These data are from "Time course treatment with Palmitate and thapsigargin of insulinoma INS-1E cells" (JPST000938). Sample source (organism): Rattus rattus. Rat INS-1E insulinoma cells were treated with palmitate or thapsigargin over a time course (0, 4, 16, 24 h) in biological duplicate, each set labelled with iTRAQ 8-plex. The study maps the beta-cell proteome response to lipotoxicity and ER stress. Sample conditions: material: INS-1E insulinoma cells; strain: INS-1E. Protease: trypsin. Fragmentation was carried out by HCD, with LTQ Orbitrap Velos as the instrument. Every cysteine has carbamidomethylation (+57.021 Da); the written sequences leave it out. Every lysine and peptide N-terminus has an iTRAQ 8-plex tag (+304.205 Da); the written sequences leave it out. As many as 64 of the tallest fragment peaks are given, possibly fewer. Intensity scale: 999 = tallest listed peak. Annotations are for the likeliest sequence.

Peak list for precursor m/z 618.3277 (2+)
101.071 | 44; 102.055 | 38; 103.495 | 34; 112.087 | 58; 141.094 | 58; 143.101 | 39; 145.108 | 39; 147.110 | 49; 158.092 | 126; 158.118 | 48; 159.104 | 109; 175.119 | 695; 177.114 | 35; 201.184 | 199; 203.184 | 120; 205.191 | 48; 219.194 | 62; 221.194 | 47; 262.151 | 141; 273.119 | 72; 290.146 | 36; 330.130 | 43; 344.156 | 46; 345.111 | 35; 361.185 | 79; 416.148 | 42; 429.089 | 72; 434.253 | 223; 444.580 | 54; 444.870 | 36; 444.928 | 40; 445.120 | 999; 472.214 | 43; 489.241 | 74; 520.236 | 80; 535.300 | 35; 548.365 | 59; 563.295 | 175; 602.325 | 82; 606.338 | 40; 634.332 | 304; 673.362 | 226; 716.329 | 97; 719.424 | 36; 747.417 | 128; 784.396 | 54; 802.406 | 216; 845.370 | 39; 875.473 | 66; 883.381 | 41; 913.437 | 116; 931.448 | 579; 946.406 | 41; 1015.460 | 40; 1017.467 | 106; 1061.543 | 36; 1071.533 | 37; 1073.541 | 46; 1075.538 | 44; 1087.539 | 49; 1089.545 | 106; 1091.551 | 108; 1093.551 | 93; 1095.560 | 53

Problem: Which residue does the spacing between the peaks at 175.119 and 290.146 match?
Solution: Subtraction gives 115.027, which matches the residue mass of aspartate (D) (115.027).

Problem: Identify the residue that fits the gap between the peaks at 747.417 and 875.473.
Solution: Observed 128.056, residue mass 128.059, matched to glutamine (Q).

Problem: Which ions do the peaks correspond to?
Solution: 175.12: y1, 290.15: y2, 361.19: y3, 489.24: y4, 602.33: y5, 673.36: y6, 802.41: y7, 434.25: b1, 563.30: b2, 634.33: b3, 747.42: b4, 875.47: b5, 1061.54: b7, 158.09: y1-NH3, 273.12: y2-NH3, 344.16: y3-NH3, 472.21: y4-NH3, 784.40: y7-H2O, 535.30: a2, 606.34: a3, 719.42: a4, 101.07: imm Q, 102.06: imm E, 112.09: imm R-NH3

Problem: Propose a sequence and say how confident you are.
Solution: EEALQADR [99%]